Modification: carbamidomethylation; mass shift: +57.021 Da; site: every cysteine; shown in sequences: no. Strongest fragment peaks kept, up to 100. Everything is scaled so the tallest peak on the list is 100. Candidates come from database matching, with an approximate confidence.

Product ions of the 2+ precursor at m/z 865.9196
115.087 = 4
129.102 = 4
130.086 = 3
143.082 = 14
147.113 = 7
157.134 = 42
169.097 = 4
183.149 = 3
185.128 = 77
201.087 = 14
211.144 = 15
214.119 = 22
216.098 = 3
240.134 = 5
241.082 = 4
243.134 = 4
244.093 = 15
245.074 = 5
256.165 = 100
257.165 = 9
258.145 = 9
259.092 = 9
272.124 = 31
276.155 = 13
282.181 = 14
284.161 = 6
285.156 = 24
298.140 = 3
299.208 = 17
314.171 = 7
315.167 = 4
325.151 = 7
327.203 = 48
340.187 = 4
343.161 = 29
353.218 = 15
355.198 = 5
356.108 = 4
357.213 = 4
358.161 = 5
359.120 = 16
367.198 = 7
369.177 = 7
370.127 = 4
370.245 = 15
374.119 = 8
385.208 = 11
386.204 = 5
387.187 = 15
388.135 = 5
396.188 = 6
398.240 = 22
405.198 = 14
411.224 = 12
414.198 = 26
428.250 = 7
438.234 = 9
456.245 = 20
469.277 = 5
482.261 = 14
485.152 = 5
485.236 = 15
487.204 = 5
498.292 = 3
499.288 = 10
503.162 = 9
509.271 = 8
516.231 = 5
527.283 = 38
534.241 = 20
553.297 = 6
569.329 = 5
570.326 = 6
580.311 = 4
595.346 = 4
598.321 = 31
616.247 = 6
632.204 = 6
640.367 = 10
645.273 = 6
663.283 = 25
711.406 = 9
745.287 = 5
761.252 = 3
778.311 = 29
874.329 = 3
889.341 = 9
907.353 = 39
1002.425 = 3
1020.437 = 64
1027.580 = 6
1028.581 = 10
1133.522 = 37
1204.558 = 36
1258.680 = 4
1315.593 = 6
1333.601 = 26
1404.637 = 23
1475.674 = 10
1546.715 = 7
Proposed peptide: ALAAAEAILEDEEEEK
ID confidence: 0.99
Backbone bonds with an ion: 14 of 15 | Order not shown by the fragments: A1-L2
Labelled peaks: 147.11 y1+ | 276.16 y2+ | 405.20 y3+ | 534.24 y4+ | 663.28 y5+ | 778.31 y6+ | 907.35 y7+ | 1020.44 y8+ | 1133.52 y9+ | 1204.56 y10+ | 1333.60 y11+ | 1404.64 y12+ | 1475.67 y13+ | 1546.72 y14+ | 185.13 b2+ | 256.17 b3+ | 327.20 b4+ | 398.24 b5+ | 527.28 b6+ | 598.32 b7+ | 711.41 b8+ | 129.10 y1-H2O+ | 130.09 y1-NH3+ | 258.15 y2-H2O+ | 387.19 y3-H2O+ | 516.23 y4-H2O+ | 645.27 y5-H2O+ | 889.34 y7-H2O+ | 1002.43 y8-H2O+ | 1315.59 y11-H2O+ | 509.27 b6-H2O+ | 580.31 b7-H2O+ | 157.13 a2+ | 299.21 a4+ | 370.25 a5+ | 499.29 a6+ | 570.33 a7+ | 115.09 internal AA-CO | 143.08 internal AA | 201.09 internal AE | 214.12 internal AAA | 241.08 internal EE-H2O | 243.13 internal LE | 259.09 internal EE | 272.12 internal AAE | 314.17 internal EAI | 343.16 internal AAAE | 356.11 internal EDE-H2O | 358.16 internal LED | 370.13 internal EEE-H2O | 374.12 internal EDE | 385.21 internal AEAI | 388.14 internal EEE | 487.20 internal LEDE | 503.16 internal EDEE

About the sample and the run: Conditions of this sample: run type: standard. Fragmentation was done with HCD. These are synthetic peptides, not a digest.